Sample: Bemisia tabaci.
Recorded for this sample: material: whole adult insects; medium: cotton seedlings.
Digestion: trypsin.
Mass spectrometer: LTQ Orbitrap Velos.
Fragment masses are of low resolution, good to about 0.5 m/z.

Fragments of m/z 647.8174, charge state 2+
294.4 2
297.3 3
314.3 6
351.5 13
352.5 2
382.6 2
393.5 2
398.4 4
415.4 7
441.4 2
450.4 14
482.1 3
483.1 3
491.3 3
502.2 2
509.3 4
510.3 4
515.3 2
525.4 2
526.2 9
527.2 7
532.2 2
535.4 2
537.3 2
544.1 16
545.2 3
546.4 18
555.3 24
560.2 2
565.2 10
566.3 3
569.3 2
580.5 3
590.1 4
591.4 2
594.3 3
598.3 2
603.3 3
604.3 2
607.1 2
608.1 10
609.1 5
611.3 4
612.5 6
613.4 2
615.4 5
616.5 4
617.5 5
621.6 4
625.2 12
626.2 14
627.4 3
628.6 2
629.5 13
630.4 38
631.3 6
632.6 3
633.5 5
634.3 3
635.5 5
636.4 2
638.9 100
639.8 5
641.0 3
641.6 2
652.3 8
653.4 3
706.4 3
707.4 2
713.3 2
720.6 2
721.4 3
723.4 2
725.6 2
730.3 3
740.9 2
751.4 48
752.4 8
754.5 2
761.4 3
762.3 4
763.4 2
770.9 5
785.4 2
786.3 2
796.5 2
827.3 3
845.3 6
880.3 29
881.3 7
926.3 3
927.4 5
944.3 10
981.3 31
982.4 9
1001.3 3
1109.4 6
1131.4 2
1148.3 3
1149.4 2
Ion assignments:
  450.4 y4
  565.2 y5
  652.3 y6
  751.4 y7
  880.3 y8
  981.3 y9
  555.3 y10 2+
  544.1 b5
  730.3 b7
  845.3 b8
  944.3 b9
  1001.3 b10
  1148.3 b11
  546.4 y10-H2O 2+
  526.2 b5-H2O
  625.2 b6-H2O
  626.2 b6-NH3
  713.3 b7-NH3
  827.3 b8-H2O
  927.4 b9-NH3
  638.9 prec-H2O 2+
  545.2 b5 iso1
  566.3 y5 iso1
  627.4 b6-NH3 iso1
  653.4 y6 iso1
  752.4 y7 iso1
  881.3 y8 iso1
  982.4 y9 iso1
  1149.4 b11 iso1
Peptide call: ANQTEVSDVGFK, very high
Modified residues: none; Intensity explained: 59%; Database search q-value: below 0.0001; Protein match: Serpin domain-containing protein (BEMITA_LOCUS14347, A0A9P0APG2); Location: 26-37; Protein's organism: Bemisia tabaci